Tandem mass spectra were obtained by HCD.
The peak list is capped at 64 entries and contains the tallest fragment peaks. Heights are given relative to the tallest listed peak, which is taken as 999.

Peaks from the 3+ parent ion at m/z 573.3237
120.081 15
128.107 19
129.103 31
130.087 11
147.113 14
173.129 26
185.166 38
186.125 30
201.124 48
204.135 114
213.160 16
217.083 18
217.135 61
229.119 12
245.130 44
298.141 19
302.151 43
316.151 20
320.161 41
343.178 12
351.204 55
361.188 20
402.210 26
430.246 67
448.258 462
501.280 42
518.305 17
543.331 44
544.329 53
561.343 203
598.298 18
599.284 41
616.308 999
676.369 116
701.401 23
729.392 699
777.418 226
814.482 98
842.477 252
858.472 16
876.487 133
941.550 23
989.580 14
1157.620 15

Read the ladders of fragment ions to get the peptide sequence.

Precursor record: m/z 573.3237 | charge 3+ | neutral mass 1716.949 Da.

y ions, from the C-terminus, starting at water plus a proton (19.018):
y1 147.113: +128.095 = K
y2 204.135: +57.022 = G
y3 351.204: +147.069 = F
y4 448.258: +97.054 = P
y5 561.343: +113.085 = L/I
y6 676.369: +115.026 = D
y7 777.418: +101.049 = T
y8 876.487: +99.069 = V
y9 989.580: +113.093 = L/I
Gap from the last y ion to MH+: 728.38 = a gap of unknown composition

The b series goes from the N-terminus, and its starting value is a proton (1.007):
b? 402.210: +401.203 = a gap of unknown composition
b? 501.280: +99.070 = V
b? 616.308: +115.028 = D
b? 729.392: +113.084 = L/I
b? 842.477: +113.085 = L/I
b? 941.550: +99.073 = V
b? 1157.620: +216.070 = a gap that may be D + T, or E + S (this step gives no order)

Together the steps give [401.203 Da]VDLLVTDLPFGK, with each open stretch written as its mass. Read L as L or I.

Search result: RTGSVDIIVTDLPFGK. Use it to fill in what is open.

- RTGS: calculated 401.202, observed 401.203
Whole peptide: calculated 1716.941 Da, measured 1716.949.

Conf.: 0.99
Annotated peaks: b6 at 616.31, b7 at 729.39, y4 at 448.26, b8 at 842.48, y7 at 777.42, y5 at 561.34, y8 at 876.49, y6 at 676.37, y2 at 204.14, a8 at 814.48, y4-H2O at 430.25, internal PF-CO at 217.14, y3 at 351.20, internal VT at 201.12, internal PF at 245.13, internal PFG at 302.15, b5 at 501.28, b6-NH3 at 599.28, internal IV-CO at 185.17, y1-H2O at 129.10, y2-H2O at 186.13, b4 at 402.21, internal VT-CO at 173.13, b9 at 941.55, a7 at 701.40, internal VTD at 316.15, internal VTD-H2O at 298.14, b6-H2O at 598.30, internal TD at 217.08, internal IV at 213.16, y8-H2O at 858.47, b11 at 1157.62, imm(F) at 120.08, y1 at 147.11, y9 at 989.58, internal DI at 229.12, y1-NH3 at 130.09